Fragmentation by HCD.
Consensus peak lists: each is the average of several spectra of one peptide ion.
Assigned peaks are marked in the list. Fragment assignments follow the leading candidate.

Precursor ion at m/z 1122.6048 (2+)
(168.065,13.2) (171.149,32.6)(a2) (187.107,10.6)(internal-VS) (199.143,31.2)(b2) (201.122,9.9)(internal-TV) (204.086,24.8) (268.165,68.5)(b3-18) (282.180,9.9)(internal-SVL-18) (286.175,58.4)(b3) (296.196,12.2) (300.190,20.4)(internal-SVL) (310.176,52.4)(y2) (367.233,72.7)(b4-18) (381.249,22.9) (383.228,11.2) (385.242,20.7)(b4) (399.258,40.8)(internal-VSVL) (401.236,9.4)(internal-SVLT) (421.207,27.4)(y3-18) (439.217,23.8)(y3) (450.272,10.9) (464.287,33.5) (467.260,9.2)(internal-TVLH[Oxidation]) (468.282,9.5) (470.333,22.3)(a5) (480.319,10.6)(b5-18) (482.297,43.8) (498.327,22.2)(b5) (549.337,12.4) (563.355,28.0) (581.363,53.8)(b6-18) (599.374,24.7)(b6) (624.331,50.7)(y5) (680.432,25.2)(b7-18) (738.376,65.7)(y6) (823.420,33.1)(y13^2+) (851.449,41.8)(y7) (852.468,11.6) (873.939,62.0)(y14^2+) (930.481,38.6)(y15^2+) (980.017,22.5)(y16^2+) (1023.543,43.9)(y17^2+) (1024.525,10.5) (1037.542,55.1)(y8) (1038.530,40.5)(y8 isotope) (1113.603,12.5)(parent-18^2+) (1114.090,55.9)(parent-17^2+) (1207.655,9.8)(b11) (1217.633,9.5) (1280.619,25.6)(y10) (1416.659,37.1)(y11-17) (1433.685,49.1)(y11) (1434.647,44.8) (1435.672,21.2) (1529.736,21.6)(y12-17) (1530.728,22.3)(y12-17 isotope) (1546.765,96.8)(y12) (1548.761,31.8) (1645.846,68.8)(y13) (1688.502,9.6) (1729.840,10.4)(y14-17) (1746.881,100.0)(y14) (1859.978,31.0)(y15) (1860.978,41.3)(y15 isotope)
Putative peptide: VVSVLTVLH[Oxidation]QDWLNGKEYK (0.99)
Modified residues: oxidation on H9; Share of listed intensity explained: 82%; Residues the ladder does not order: Q10-D11, G15-K16, Y18-K19